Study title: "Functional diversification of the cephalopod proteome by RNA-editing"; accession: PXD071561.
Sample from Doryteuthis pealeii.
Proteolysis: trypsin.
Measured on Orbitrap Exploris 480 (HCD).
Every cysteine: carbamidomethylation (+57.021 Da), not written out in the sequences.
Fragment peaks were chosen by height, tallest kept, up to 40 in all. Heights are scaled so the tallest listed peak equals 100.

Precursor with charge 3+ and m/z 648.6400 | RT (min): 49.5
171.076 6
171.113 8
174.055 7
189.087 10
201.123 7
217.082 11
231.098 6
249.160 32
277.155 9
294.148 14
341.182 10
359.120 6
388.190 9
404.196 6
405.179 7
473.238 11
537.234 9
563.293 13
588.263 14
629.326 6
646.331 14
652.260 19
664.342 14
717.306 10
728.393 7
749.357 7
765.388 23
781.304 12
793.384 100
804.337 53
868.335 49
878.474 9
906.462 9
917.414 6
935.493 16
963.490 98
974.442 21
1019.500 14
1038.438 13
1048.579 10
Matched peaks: {"294.15": "y2", "537.23": "y4", "652.26": "y5", "781.30": "y6", "868.34": "y7", "1038.44": "y9", "563.29": "b5", "664.34": "b6", "793.38": "b7", "906.46": "b8", "963.49": "b9", "404.20": "y3-H2O", "405.18": "y3-NH3", "588.26": "y5-CH4SO", "717.31": "y6-CH4SO", "804.34": "y7-CH4SO", "974.44": "y9-CH4SO", "646.33": "b6-H2O", "388.19": "b7-H2O^2+", "473.24": "b9-H2O^2+", "765.39": "a7", "878.47": "a8", "935.49": "a9", "171.11": "internal LG", "189.09": "internal SE-CO", "201.12": "internal IS", "217.08": "internal SE", "231.10": "internal TE", "359.12": "internal DDQ"}
Putative peptide: TRSAFTELGISEDDQM[+15.9949]K (0.99)
Modified residues: oxidation on M16; Chemical formula: C80H130N22O32S; Theoretical neutral mass: 1942.8942 Da; Precursor error: +2.0 ppm; Intensity explained: 84%; Bond coverage: 10 of 16; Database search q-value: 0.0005; Source protein: Myosin heavy chain V (MyoV, Q9U487); Observed mass: 1942.898 Da; Residues the ladder does not order: T1-F5, D14-Q15, M16-K17